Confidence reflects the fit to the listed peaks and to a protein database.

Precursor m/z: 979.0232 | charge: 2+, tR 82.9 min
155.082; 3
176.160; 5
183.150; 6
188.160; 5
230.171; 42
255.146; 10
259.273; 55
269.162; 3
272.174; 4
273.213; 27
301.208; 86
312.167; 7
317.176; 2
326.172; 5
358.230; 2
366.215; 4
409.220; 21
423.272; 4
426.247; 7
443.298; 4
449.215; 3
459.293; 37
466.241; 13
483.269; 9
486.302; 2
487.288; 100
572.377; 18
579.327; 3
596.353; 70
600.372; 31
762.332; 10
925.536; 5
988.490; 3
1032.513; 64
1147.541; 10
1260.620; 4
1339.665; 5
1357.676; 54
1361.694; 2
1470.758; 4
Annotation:
- 487.288: b2
- 301.208: b1
- 596.353: y6
- 1032.513: y10
- 1357.676: y13
- 230.171: cleaved tag
- 459.293: a2
- 600.372: b3
- 273.213: a1
- 409.220: y4-17
- 572.377: a3
- 466.241: y5-17
- 1147.541: y11
- 255.146: y2-17
- 483.269: y5
- 426.247: y4
- 312.167: y3-17
- 1339.665: y13-18
- 925.536: b6
- 326.172: int. PID
- 1470.758: y14
- 272.174: y2
- 1260.620: y12
- 579.327: y6-17
- 155.082: int. GP
- 1361.694: b10
Top hit: (tmt)-AWIPIDGTYDLGPGPR (99%)
Mods: a TMT 6/10/11-plex tag on the N-terminus
Molecular formula: C88[13C]4H138N21[15N]O25
Monoisotopic mass: 1956.0308 Da
Share of listed intensity explained: 85%
Bond coverage: 10 of 15
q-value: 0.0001
Organism: Bacillus subtilis
Observed mass: 1956.032 Da

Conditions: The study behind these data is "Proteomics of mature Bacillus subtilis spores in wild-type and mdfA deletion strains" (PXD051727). The biological source of the sample is Bacillus subtilis PY79. Sample conditions: strain: PY79; material: mature spores; extract: high pH reversed-phase peptide fraction; fraction: 5. Cleavage enzyme: trypsin. MS used: Orbitrap Fusion.